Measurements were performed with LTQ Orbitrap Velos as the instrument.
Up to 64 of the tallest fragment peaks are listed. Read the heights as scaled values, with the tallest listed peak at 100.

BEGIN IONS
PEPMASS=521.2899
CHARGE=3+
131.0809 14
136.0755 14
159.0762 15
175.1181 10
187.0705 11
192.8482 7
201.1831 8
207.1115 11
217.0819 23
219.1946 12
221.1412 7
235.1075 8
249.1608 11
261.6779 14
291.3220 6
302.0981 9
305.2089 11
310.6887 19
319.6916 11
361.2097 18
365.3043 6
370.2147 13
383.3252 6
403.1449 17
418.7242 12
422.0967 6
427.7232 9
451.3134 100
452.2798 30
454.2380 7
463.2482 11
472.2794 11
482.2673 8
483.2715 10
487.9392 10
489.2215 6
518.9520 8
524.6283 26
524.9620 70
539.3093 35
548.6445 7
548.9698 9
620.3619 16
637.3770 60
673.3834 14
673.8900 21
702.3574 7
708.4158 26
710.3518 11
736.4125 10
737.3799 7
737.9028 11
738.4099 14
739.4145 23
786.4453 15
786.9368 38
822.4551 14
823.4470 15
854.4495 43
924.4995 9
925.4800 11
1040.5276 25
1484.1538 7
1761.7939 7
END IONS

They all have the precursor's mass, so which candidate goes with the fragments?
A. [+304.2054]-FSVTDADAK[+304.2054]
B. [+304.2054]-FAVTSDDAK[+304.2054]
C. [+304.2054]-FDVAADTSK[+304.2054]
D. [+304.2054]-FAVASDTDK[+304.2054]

A ([+304.2054]-FSVTDADAK[+304.2054]). Matched b and y ions by option: 12 for A, 6 for B, 2 for C and 2 for D.

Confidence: 99%
Ions assigned: 451.3134 [y1] | 637.3770 [y3] | 854.4495 [b5] | 539.3093 [b2] | 452.2798 [b1] | 708.4158 [y4] | 1040.5276 [b7] | 739.4145 [b4] | 217.0819 [int. TD] | 310.6887 [y3-17^2] | 403.1449 [int. TDAD] | 620.3619 [b3-18] | 159.0762 [int. DA-28] | 823.4470 [y5] | 261.6779 [y2^2] | 305.2089 [tag ion] | 925.4800 [b6] | 187.0705 [int. DA] | 302.0981 [int. DAD] | 924.4995 [y6] | 454.2380 [y6-17^2]